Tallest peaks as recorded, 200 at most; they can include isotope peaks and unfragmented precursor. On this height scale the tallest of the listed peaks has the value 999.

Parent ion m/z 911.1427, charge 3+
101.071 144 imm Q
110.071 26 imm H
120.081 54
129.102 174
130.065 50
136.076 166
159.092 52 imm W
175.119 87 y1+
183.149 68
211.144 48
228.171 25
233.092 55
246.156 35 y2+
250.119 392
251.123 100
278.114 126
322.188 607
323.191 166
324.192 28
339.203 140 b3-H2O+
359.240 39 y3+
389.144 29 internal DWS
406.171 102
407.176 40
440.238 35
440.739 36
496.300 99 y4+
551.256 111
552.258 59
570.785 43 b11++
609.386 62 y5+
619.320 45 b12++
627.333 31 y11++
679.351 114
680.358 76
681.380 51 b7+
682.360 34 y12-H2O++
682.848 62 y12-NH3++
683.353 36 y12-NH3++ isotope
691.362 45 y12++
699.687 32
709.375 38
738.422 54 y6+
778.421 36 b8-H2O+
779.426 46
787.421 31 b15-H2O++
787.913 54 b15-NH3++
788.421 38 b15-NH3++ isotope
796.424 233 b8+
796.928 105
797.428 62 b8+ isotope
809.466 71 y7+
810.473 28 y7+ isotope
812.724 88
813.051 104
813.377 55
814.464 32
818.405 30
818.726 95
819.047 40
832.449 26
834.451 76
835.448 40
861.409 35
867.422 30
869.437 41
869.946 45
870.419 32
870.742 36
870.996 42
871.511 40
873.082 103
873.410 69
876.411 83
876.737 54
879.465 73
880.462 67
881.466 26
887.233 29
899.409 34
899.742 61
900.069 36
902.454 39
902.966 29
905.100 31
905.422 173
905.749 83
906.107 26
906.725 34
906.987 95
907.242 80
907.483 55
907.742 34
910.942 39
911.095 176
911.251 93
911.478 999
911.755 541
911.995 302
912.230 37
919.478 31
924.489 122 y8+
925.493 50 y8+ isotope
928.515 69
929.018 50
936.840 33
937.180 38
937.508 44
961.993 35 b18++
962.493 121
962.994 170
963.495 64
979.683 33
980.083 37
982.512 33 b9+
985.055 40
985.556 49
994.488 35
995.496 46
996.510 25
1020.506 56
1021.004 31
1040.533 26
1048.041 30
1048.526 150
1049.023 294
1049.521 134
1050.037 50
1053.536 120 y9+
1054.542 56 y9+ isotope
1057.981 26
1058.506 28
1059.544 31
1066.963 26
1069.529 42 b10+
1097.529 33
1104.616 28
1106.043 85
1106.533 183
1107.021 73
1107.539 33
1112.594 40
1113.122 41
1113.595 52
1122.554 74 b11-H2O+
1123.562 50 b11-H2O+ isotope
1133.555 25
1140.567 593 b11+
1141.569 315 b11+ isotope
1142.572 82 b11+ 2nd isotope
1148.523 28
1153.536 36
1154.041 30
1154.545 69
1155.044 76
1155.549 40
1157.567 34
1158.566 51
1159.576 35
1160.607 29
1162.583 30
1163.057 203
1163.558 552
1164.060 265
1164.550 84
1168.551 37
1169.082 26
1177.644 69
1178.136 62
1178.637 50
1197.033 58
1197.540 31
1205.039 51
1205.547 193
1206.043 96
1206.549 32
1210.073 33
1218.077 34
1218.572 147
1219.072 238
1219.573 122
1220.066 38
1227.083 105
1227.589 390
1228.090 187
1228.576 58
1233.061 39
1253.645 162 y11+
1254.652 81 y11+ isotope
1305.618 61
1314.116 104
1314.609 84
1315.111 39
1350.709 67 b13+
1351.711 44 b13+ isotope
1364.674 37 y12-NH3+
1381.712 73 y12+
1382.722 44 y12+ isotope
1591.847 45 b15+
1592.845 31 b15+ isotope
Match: KLDGGPLDWSAPIQLSEDAEIHLAR
Confidence in the match: 99%
Chemical formula: C121H191N33O39 | Error: +3.1 ppm | Intensity explained: 22% | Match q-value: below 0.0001 | Neutral mass: 2730.406 Da | Order not fixed by the main ion series: K1-L7
Apparently also in the isolation window: NYQNDGDSVYRLFYDTVKGGDFR (3+), giving 278.114 (b2+), 322.188 (y2+), 406.171 (b3+), 551.256 (y5+), 679.351 (y6+), 879.465 (y8+), 1157.567 (y10+)

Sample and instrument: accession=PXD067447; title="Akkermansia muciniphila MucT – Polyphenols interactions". Species sampled: Akkermansia muciniphila ATCC BAA-835. Recorded for this sample: strain: MucT (ATCC BAA-835); material: cells; medium: basal medium; treatment: vehicle control; time: 12 h. The proteins were cleaved with trypsin. Instrument: Orbitrap Exploris 480; fragmentation: HCD.